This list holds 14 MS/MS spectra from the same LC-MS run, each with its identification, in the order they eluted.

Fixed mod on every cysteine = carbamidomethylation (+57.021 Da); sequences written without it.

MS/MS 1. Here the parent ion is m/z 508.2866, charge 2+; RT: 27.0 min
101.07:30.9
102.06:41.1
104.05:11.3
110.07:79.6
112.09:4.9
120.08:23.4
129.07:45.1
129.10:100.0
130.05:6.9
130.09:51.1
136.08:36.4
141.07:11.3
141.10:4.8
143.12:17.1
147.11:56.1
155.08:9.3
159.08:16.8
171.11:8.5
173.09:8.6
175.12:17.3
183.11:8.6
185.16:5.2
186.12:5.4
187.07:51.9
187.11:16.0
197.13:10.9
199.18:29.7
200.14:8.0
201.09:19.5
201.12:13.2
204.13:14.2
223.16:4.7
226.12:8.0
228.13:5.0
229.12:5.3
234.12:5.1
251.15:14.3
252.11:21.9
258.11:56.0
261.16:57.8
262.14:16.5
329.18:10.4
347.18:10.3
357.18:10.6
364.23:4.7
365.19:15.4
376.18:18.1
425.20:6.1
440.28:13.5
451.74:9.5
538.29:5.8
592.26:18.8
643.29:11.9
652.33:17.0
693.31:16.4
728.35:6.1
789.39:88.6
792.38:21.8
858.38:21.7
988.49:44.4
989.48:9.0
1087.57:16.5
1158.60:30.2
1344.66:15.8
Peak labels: 129.10: y1-H2O, 789.39: y6, 110.07: immonium H, 147.11: y1, 130.09: y1-NH3, 136.08: immonium Y, 199.18: a2, 652.33: y5, 262.14: y2, 365.19: int LHN, 451.74: y7++, 425.20: y3, 538.29: y4, 364.23: b3
Possible peptides:
#1 ILHNLYDK, confident, 99%
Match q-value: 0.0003 | Neutral mass: 1014.559 Da

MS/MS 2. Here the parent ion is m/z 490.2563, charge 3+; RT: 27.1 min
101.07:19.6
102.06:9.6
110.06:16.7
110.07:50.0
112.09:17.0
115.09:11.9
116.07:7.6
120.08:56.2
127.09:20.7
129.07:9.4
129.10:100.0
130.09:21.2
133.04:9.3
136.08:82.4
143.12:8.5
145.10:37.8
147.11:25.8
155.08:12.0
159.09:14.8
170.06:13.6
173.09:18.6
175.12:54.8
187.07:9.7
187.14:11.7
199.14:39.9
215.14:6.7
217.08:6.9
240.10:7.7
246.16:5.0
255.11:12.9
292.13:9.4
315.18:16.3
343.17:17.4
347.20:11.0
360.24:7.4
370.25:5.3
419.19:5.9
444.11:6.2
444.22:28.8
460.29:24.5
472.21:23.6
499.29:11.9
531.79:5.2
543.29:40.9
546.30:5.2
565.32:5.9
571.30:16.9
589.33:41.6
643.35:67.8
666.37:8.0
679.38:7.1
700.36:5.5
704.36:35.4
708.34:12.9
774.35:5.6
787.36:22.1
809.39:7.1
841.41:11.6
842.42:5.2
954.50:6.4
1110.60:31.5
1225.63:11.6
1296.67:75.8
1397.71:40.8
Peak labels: 1296.67: y11, 175.12: y1, 110.07: immonium H, 589.33: y5, 1397.71: y12, 145.10: a2, 704.36: y6, 1110.60: y9, 444.22: int TADR, 460.29: y4, 173.09: b2, 343.17: int ADR, 112.09: immonium R-NH3, 155.08: b2-H2O, 841.41: y7, 1225.63: y10, 347.20: y3, 102.06: immonium E, 954.50: y8, 246.16: y2
Possible peptides:
#1 ATADRLHDELTAR, confident, 99%
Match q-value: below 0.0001 | Neutral mass: 1467.747 Da

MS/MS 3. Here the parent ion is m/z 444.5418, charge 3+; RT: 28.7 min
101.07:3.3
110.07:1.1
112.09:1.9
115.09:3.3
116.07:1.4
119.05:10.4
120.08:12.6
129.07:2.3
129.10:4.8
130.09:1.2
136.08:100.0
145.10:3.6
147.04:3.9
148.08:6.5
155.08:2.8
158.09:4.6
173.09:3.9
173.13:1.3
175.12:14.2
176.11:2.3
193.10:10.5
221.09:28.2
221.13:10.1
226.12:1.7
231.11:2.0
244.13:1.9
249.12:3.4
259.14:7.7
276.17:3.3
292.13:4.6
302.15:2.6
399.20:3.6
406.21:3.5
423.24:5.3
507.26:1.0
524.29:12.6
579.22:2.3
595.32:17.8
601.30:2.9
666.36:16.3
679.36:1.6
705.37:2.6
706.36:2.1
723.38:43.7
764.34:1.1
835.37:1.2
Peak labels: 175.12: y1, 120.08: immonium F, 221.13: a2, 158.09: y1-NH3, 249.12: b2, 579.22: y4, 231.11: b2-H2O, 112.09: immonium R-NH3, 835.37: y7, 764.34: y6
Possible peptides:
#1 TFFTAGKDECR, probable, 90%
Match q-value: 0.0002 | Neutral mass: 1330.604 Da

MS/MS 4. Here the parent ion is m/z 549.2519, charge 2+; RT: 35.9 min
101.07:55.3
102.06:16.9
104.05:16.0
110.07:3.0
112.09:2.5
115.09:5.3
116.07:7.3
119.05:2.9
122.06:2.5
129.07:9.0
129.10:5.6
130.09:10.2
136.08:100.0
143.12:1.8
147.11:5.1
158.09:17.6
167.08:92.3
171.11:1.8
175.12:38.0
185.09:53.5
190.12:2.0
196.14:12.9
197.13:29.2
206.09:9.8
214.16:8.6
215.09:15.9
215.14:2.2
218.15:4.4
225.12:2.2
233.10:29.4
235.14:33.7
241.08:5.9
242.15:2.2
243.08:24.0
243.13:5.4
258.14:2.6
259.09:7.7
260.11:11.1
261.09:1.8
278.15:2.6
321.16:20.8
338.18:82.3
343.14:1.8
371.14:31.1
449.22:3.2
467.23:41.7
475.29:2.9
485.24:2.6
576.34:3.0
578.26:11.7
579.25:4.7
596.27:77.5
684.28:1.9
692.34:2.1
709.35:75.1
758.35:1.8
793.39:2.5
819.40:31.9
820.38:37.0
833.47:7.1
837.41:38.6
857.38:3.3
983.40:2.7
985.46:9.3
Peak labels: 136.08: immonium Y, 338.18: y2, 596.27: y4, 709.35: y5, 467.23: y3, 837.41: y6, 175.12: y1, 820.38: y6-NH3, 819.40: y6-H2O, 371.14: b3-H2O, 233.10: a2, 243.08: b2-H2O, 321.16: y2-NH3, 158.09: y1-NH3, 102.06: a1, 104.05: immonium M, 578.26: y4-H2O, 260.11: int MQ, 214.16: int QI-CO, 259.09: int EE, 241.08: int EE-H2O, 243.13: int IE, 449.22: y3-H2O, 112.09: immonium R-NH3, 215.14: int IE-CO, 225.12: int IE-H2O, 242.15: int QI, 261.09: b2
Possible peptides:
#1 EMQIEEYR, confident, 99%
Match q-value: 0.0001 | Neutral mass: 1096.489 Da

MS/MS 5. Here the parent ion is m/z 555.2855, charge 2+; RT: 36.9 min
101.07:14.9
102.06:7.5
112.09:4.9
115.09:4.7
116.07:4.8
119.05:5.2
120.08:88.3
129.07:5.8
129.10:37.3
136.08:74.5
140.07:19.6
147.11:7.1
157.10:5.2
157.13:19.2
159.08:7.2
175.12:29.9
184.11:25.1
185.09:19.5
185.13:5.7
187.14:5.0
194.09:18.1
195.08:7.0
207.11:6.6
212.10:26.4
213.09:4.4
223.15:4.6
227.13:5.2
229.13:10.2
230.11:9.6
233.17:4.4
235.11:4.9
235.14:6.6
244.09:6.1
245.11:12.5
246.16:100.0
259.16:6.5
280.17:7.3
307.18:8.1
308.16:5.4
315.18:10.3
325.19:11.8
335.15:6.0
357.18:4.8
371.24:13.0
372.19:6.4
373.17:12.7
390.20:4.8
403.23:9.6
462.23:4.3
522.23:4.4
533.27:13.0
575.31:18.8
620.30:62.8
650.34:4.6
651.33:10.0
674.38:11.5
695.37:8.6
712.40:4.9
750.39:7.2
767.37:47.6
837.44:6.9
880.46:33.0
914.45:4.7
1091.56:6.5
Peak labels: 246.16: y2, 120.08: immonium F, 620.30: y6, 767.37: y7, 880.46: y8, 175.12: y1, 212.10: b2-H2O, 101.07: a1, 533.27: y5, 325.19: b3-H2O, 229.13: y2-NH3, 230.11: b2, 159.08: int SA, 207.11: int FS-CO, 235.11: int FS, 112.09: immonium R-NH3, 213.09: b2-NH3, 462.23: y4
Possible peptides:
#1 QTLFSATDAR, confident, 99%
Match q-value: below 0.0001 | Neutral mass: 1108.556 Da
Looks chimeric with: KNELLNIYVGKQDK (3+), giving 147.11: y1, 372.19: b3, 390.20: y3, 575.31: y5, 674.38: y6, 712.40: b6

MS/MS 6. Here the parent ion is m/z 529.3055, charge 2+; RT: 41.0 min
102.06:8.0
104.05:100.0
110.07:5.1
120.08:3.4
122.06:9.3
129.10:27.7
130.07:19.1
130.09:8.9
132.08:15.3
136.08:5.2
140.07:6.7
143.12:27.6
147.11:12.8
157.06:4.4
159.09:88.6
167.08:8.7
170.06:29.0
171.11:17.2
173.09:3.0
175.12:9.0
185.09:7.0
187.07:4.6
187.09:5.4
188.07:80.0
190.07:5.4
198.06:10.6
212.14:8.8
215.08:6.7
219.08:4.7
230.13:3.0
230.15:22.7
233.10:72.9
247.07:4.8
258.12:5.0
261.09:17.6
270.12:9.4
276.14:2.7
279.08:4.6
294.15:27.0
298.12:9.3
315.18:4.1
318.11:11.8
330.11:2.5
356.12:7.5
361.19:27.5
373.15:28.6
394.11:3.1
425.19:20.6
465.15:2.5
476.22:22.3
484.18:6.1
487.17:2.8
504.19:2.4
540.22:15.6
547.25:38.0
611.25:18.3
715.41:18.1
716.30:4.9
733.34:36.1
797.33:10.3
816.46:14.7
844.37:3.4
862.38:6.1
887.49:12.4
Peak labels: 143.12: a2, 715.41: y6, 171.11: b2, 816.46: y7, 887.49: y8, 175.12: y1, 102.06: immonium E
Possible peptides:
#1 GLATGEIQLR, probable, 90%
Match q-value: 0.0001 | Neutral mass: 1056.596 Da
Looks chimeric with: MEWADMM[Oxidation]K (2+), giving 147.11: y1, 261.09: b2, 294.15: y2, 425.19: y3, 540.22: y4, 611.25: y5, 797.33: y6

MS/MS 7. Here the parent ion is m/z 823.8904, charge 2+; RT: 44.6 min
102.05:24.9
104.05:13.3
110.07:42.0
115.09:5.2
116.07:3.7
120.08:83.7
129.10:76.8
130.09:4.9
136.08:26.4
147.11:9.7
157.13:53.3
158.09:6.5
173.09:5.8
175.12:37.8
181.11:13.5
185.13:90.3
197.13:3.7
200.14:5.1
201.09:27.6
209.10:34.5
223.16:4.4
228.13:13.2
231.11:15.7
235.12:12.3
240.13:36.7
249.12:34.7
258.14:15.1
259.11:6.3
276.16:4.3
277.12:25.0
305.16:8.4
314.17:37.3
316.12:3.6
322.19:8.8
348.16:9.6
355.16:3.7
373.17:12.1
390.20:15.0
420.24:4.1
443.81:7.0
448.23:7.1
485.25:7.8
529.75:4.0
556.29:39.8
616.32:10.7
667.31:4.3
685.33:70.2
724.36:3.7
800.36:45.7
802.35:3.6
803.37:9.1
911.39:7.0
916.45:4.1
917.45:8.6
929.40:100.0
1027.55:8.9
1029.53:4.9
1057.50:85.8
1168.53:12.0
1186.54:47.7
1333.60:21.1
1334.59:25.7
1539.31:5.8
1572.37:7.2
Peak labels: 929.40: y7, 185.13: b2, 1057.50: y8, 120.08: immonium F, 685.33: y5, 157.13: a2, 1186.54: y9, 800.36: y6, 556.29: y4, 175.12: y1, 314.17: b3, 240.13: int EK-H2O, 249.12: int EF-CO, 201.09: int AE, 136.08: immonium Y, 1334.59: y10 M+1, 277.12: int EF, 102.05: immonium E, 1333.60: y10, 258.14: int EK, 373.17: int KED, 1168.53: y9-H2O, 348.16: int AEF, 322.19: y2, 305.16: y2-NH3, 485.25: y3, 911.39: y7-H2O, 158.09: y1-NH3, 259.11: int EF-H2O, 173.09: int AE-CO, 667.31: y10++, 355.16: int KED-H2O, 316.12: int DEA
Possible peptides:
#1 LAEFEKEDEAYFR, confident, 99%
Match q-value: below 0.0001 | Neutral mass: 1645.766 Da

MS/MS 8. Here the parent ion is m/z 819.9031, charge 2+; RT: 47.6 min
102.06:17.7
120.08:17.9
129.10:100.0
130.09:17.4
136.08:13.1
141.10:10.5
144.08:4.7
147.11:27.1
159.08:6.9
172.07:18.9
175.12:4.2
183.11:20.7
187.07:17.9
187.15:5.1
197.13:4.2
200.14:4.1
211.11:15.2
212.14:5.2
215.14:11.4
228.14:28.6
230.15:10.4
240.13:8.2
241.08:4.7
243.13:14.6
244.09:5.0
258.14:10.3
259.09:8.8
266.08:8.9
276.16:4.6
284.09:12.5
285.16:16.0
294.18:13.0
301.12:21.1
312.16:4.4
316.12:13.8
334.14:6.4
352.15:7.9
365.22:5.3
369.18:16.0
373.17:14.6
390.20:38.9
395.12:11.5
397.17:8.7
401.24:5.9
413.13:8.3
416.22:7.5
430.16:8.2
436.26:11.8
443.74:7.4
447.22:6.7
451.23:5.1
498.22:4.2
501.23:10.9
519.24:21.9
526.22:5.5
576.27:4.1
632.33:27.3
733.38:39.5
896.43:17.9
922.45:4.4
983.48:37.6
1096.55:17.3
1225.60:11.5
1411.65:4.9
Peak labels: 129.10: y1-H2O, 733.38: y6, 390.20: y3, 983.48: y8, 228.14: b2, 632.33: y5, 147.11: y1, 519.24: y4, 301.12: int NGE, 172.07: int NG, 187.07: int GE, 102.06: immonium E, 130.09: y1-NH3, 1096.55: y9, 285.16: b3, 211.11: b2-NH3, 243.13: int EL, 373.17: y3-NH3, 316.12: int GEE, 136.08: immonium Y, 1225.60: y10, 215.14: int TL, 501.23: y4-H2O, 258.14: y2-H2O, 259.09: int EE, 397.17: b4-NH3, 430.16: int NGEE, 352.15: int SYT, 159.08: int GE-CO, 334.14: int SYT-H2O, 526.22: b5-NH3, 187.15: int TL-CO, 244.09: int EN, 1411.65: y12, 241.08: int EE-H2O, 144.08: int NG-CO, 276.16: y2, 197.13: int TL-H2O, 200.14: a2
Possible peptides:
#1 INGEELSYTLENEK, confident, 99%
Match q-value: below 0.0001 | Neutral mass: 1637.792 Da

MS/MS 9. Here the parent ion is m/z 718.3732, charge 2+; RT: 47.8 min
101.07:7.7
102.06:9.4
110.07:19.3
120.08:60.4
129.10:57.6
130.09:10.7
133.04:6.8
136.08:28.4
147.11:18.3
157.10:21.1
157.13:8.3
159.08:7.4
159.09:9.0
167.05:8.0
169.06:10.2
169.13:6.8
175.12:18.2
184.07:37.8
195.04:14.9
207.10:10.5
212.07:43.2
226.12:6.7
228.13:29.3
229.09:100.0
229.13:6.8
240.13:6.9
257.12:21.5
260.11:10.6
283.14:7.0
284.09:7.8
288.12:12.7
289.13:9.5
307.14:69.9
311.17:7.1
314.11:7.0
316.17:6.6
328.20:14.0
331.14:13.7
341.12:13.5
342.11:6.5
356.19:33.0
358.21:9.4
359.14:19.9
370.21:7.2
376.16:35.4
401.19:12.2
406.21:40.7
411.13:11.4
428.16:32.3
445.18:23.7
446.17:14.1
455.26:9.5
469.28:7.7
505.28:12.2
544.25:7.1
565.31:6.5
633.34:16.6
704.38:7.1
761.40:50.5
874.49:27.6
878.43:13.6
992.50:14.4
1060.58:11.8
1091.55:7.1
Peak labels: 229.09: b2, 307.14: y2, 120.08: immonium F, 129.10: y1-H2O, 761.40: y8, 212.07: b2-NH3, 406.21: y3, 376.16: b3, 228.13: int GAV, 874.49: y9, 445.18: b4-H2O, 257.12: int GAGA, 359.14: b3-NH3, 147.11: y1, 633.34: y6, 505.28: y4, 1060.58: y11, 130.09: y1-NH3, 260.11: int VC, 289.13: y2-H2O, 704.38: y7, 544.25: b5-H2O, 133.04: immonium C(cam)
Possible peptides:
#1 NNFSVIGAGAVVCK, confident, 99%
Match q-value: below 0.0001 | Neutral mass: 1434.732 Da

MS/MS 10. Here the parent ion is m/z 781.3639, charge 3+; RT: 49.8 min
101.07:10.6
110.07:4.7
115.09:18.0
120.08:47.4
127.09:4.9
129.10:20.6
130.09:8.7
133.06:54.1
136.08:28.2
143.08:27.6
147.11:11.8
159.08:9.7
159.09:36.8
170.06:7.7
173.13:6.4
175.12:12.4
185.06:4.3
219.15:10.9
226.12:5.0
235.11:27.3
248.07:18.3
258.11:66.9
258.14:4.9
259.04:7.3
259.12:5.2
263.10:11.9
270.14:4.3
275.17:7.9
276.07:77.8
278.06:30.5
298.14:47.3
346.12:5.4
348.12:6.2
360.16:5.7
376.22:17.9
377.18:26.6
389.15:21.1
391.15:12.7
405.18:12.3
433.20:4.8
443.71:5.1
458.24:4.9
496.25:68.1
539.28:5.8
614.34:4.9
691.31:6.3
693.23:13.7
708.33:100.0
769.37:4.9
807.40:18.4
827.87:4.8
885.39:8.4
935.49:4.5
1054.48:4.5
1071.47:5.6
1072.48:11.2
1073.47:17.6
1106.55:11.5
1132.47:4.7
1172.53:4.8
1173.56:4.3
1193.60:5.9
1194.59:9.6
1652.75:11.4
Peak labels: 708.33: y6, 496.25: y4, 258.11: b3, 120.08: immonium F, 159.09: immonium W, 136.08: immonium Y, 143.08: b2, 235.11: int DF-CO, 377.18: a4, 807.40: y7, 115.09: a2, 175.12: y1, 405.18: b4, 263.10: int DF, 1106.55: y10, 1652.75: y16, 159.08: int GT, 691.31: y6-NH3, 1193.60: y11, 769.37: y15++
Possible peptides:
#1 AADFVWDGTDASGNKVPDGTYR, confident, 99%
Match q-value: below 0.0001 | Neutral mass: 2341.070 Da

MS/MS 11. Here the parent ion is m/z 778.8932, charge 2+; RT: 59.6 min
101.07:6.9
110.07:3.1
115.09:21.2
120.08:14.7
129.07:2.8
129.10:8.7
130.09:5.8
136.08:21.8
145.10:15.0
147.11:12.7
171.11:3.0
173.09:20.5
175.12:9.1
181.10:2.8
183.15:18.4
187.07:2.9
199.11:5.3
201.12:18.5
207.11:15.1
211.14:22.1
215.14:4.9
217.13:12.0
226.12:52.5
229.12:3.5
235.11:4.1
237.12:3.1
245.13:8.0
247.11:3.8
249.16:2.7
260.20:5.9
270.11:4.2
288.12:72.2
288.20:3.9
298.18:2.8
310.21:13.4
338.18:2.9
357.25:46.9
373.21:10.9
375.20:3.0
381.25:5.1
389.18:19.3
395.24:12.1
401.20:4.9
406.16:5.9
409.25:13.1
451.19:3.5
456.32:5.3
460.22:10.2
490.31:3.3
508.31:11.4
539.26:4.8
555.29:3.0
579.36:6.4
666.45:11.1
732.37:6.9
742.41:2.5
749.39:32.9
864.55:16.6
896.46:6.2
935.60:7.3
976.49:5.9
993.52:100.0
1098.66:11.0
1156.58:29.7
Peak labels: 993.52: y8, 288.12: b3, 749.39: y6, 1156.58: y9, 211.14: int PI, 136.08: immonium Y, 173.09: b2, 201.12: int IS, 183.15: int PI-CO, 145.10: a2, 120.08: immonium F, 217.13: int PF-CO, 373.21: a4, 175.12: y1, 245.13: int PF, 732.37: y6-NH3, 896.46: y7, 976.49: y8-NH3, 401.20: b4, 539.26: y4, 270.11: b3-H2O, 229.12: int DI, 375.20: y6++, 187.07: int AD, 338.18: y2, 298.18: int PIS
Possible peptides:
#1 TADIYPFPISNYR, confident, 99%
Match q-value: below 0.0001 | Neutral mass: 1555.772 Da
Looks chimeric with: SFPQYAPTPLVPLK (2+), giving 147.11: y1, 235.11: b2, 260.20: y2, 357.25: y3, 456.32: y4, 460.22: b4, 666.45: y6, 864.55: y8, 935.60: y9, 1098.66: y10

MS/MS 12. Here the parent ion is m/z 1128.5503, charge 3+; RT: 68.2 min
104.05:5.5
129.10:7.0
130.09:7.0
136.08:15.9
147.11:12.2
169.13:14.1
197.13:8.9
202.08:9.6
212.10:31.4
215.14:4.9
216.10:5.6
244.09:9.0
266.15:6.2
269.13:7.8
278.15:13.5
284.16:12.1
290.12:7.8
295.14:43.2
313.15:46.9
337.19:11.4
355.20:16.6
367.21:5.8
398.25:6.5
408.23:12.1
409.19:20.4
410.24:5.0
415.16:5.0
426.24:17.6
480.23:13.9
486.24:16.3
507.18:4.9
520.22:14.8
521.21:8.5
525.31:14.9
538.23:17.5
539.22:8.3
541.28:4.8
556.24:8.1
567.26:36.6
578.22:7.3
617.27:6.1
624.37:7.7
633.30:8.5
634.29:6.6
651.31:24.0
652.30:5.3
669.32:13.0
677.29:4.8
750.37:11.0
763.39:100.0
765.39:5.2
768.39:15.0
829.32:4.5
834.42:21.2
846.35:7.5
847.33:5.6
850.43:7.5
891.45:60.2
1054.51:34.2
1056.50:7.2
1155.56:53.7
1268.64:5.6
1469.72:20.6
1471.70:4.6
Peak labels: 763.39: y7, 891.45: y9, 1155.56: y11, 313.15: a3, 567.26: y5, 1054.51: y10, 212.10: int NP, 651.31: b6-H2O, 834.42: y8, 1469.72: y14, 409.19: y3, 426.24: int PNTI, 538.23: b5-H2O, 355.20: int APVS, 486.24: int PVSAM, 136.08: immonium Y, 768.39: b7, 525.31: int PNTIV, 169.13: int PV-CO, 480.23: y4, 278.15: y2, 669.32: b6, 147.11: y1, 284.16: int PVS, 202.08: int SN, 244.09: b2, 197.13: int PV, 556.24: b5, 290.12: int SAM, 624.37: int PNTIVV, 850.43: b8-NH3, 129.10: y1-H2O, 130.09: y1-NH3, 266.15: int PVS-H2O, 216.10: a2, 1268.64: y12, 104.05: immonium M, 215.14: int TI
Possible peptides:
#1 ENPNTIVVAGGDNYQGTAISNLTYGAPVSAMMK, confident, 99%
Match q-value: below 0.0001 | Neutral mass: 3382.629 Da

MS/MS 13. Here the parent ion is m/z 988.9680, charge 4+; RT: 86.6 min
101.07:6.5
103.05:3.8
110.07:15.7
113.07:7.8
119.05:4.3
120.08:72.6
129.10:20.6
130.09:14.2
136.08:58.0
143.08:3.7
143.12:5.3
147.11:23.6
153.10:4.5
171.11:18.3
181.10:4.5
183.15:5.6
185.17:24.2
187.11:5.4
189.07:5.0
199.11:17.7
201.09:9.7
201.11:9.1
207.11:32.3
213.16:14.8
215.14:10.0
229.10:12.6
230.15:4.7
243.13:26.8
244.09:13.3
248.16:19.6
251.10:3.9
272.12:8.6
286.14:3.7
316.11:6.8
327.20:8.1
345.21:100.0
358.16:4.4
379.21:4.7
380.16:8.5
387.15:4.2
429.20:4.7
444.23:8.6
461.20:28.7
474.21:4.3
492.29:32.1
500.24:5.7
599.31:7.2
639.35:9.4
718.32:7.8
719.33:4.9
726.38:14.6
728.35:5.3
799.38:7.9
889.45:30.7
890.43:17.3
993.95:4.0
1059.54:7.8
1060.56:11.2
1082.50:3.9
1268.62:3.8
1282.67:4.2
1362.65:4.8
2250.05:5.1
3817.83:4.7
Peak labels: 345.21: y3, 120.08: immonium F, 136.08: immonium Y, 492.29: y4, 889.45: y7, 243.13: int LE, 185.17: a2, 147.11: y1, 129.10: y1-H2O, 248.16: y2, 171.11: int IG, 199.11: int PT, 110.07: immonium H, 213.16: b2, 726.38: y6, 130.09: y1-NH3, 244.09: int QD, 215.14: int TI, 201.09: int AE, 639.35: y5, 272.12: int AAE, 327.20: y3-H2O, 799.38: b8, 1059.54: y9, 599.31: b6, 316.11: int EDA, 101.07: immonium Q, 728.35: b7, 143.12: int IG-CO, 189.07: int GM, 1362.65: y12, 379.21: int LHQ, 429.20: int LEDA, 230.15: y2-H2O, 181.10: int PT-H2O, 358.16: int LED, 387.15: int EDAA, 251.10: int YS, 143.08: int AA, 286.14: int IGD
Possible peptides:
#1 VLEDAAEAFGMQDVYSGALHQSGTIGDMGIYSFFPTK, probable, 90%
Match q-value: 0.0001 | Neutral mass: 3951.843 Da

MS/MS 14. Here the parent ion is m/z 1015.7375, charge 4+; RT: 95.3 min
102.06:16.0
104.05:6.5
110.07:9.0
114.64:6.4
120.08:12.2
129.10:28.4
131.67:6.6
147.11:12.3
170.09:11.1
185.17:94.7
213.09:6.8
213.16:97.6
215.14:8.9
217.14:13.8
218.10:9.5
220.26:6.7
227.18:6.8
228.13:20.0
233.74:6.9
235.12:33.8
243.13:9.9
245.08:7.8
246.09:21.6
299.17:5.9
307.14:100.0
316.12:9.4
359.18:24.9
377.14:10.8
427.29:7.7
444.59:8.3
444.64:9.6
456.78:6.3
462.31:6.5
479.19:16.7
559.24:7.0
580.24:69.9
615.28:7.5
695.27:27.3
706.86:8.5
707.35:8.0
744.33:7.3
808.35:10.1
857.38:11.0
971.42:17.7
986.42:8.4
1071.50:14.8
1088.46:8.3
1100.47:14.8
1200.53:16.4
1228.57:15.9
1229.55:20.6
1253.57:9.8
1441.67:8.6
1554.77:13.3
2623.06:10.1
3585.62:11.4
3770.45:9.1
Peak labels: 307.14: y2, 213.16: b2, 185.17: a2, 580.24: y5, 235.12: int PH, 129.10: y1-H2O, 695.27: y6, 359.18: int LNM, 246.09: int NM, 228.13: int LN, 971.42: y8, 479.19: y4, 102.06: immonium E, 1228.57: y10, 1100.47: y9, 1554.77: b15, 147.11: y1, 120.08: immonium F, 377.14: int FDN, 808.35: y7, 243.13: int IE, 1253.57: y21++, 218.10: int NM-CO, 316.12: int DEA, 110.07: immonium H, 215.14: int IT, 1441.67: y12, 706.86: b13++, 245.08: int DE, 427.29: b4, 227.18: int II, 104.05: immonium M, 299.17: int ALN
Possible peptides:
#1 VIITPHVGSYTDEAALNMIETTFDNVKEYLDTGDCK, probable, 90%
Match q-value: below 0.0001 | Neutral mass: 4058.921 Da

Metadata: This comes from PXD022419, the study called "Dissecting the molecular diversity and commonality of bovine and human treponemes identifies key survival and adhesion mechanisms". Comparative genomics of bovine digital dermatitis treponemes, human treponemes and a bovine gastrointestinal treponeme, supported by shotgun proteomics of the sequenced strains grown in routine culture. Proteomes were used to confirm expression of genes unique to bovine strains, such as the phosphate utilisation cluster and the mannuronic acid sugar pathway. Recorded for this sample: material: cell pellet. Proteins were subjected to digestion with trypsin. Spectrometer: Q Exactive.